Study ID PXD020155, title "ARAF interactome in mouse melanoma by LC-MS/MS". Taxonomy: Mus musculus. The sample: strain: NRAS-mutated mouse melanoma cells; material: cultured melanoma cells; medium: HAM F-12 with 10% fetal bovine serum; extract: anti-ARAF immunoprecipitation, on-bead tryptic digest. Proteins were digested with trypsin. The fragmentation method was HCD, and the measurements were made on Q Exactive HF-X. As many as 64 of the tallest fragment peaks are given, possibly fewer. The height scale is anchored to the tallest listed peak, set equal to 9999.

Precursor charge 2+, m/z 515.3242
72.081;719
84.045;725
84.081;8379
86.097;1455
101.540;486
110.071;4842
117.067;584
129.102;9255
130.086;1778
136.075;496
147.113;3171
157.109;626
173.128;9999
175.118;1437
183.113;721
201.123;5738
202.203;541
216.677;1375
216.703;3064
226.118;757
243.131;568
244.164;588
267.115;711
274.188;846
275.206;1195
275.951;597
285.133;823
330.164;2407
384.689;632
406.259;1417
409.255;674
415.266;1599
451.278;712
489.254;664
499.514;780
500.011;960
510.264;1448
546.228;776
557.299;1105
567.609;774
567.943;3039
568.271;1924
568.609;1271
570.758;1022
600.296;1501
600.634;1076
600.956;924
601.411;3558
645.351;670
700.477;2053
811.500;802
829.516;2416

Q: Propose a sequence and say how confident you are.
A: SLEVGIRKK
Confidence in the match: very strong

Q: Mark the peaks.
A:
147.113 y1
275.206 y2
601.411 y5
700.477 y6
829.516 y7
415.266 y7^2+
201.123 b2
330.164 b3
129.102 y1-18
130.086 y1-17
811.500 y7-18
406.259 y7-18^2+
183.113 b2-18
173.128 a2
243.131 internal-LE
72.081 imm V
84.045 imm E-18
84.081 imm K-17
86.097 imm L/I

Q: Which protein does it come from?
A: Leydig cell tumor 10 kDa protein homolog (D8Ertd738e, Q8R1F0), residues 49 to 57.

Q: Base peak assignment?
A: m/z 173.128 is identified as a2, representing the first 2 residues (SL), charge 1+, minus CO.